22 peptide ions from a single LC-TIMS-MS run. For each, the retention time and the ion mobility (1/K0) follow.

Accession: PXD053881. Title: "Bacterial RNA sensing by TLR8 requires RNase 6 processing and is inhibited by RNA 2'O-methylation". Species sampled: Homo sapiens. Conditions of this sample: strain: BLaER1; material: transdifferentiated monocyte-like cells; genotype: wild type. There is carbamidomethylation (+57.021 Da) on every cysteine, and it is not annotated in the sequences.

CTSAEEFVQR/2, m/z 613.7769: 23.0 min, 1/K0 0.903
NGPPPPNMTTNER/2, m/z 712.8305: 14.0 min, 1/K0 0.939
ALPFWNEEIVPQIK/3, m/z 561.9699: 85.3 min, 1/K0 0.838
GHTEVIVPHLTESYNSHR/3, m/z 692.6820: 30.3 min, 1/K0 0.938
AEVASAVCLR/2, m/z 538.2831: 28.2 min, 1/K0 0.884
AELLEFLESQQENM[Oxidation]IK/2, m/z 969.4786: 81.0 min, 1/K0 1.132
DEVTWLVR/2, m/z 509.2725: 60.5 min, 1/K0 0.843
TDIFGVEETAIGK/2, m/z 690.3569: 68.2 min, 1/K0 0.962
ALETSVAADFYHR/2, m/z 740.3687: 47.7 min, 1/K0 1.067
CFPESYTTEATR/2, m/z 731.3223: 34.6 min, 1/K0 0.973
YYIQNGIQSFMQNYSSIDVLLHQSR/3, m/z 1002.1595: 89.4 min, 1/K0 1.038
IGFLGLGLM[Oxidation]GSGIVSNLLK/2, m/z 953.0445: 92.3 min, 1/K0 1.163
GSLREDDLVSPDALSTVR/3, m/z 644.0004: 58.1 min, 1/K0 0.856
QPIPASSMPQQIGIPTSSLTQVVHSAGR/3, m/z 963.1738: 76.0 min, 1/K0 1.191
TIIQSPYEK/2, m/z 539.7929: 27.3 min, 1/K0 0.880
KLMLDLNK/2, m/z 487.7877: 29.5 min, 1/K0 0.817
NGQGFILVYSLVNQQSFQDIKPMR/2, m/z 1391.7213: 87.0 min, 1/K0 1.509
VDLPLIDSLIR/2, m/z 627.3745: 89.1 min, 1/K0 0.925
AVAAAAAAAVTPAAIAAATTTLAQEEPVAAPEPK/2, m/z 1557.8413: 87.5 min, 1/K0 1.524
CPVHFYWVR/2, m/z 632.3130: 49.9 min, 1/K0 0.959
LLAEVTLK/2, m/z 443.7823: 43.1 min, 1/K0 0.779
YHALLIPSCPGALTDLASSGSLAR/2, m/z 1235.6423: 78.8 min, 1/K0 1.323